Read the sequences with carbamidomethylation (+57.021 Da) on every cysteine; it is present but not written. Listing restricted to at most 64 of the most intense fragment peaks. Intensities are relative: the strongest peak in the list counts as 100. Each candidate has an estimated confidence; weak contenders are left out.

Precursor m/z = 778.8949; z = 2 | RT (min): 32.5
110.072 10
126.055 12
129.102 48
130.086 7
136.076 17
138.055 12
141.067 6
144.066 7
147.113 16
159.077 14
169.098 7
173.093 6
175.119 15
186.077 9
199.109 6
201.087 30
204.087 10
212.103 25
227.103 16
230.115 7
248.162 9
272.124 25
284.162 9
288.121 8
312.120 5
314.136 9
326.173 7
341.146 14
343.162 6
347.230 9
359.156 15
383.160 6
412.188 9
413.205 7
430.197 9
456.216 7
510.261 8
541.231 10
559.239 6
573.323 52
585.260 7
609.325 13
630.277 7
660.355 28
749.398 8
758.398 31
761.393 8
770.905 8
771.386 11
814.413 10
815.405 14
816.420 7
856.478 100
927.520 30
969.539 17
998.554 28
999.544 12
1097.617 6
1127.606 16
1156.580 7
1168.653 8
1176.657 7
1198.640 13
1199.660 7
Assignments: y1-H2O (129.102), y1-NH3 (130.086), b2-H2O (141.067), y1 (147.113), b2 (159.077), internal AP (169.098), internal AE-CO (173.093), internal PE-CO (199.109), internal AE (201.087), b3-H2O (212.103), internal PE (227.103), b3 (230.115), y2 (248.162), internal AEA (272.124), internal PVS (284.162), internal SAE (288.121), internal SPE (314.136), internal PEV (326.173), b4-H2O (341.146), internal AEAA (343.162), y3 (347.230), b4 (359.156), b5-H2O (412.188), internal VSPE (413.205), b5 (430.197), internal PVSPE (510.261), b6-H2O (541.231), b6 (559.239), y5 (573.323), internal PVSPEV (609.325), b7 (630.277), y6 (660.355), y8 (856.478), y9 (927.520), y10 (998.554), y11 (1127.606), y12 (1198.640)
Top candidate: ASAEAEAAPVSPEVTK
Posterior probability: 99%
Alternative assignments: none close
Precursor error: +1.5 ppm
Backbone bonds with an ion: 12 of 15
Protein match: Microtubule associated protein 1B (MAP1B, A0A5F9DI35)
Location: 1177-1192
Organism: Oryctolagus cuniculus

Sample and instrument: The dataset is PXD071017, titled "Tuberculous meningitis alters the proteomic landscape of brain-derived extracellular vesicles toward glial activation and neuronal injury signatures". The sample is from Oryctolagus cuniculus. Conditions of this sample: material: brain-derived extracellular vesicles. Digestion: trypsin. The experiment used Orbitrap Exploris 240 as its mass spectrometer.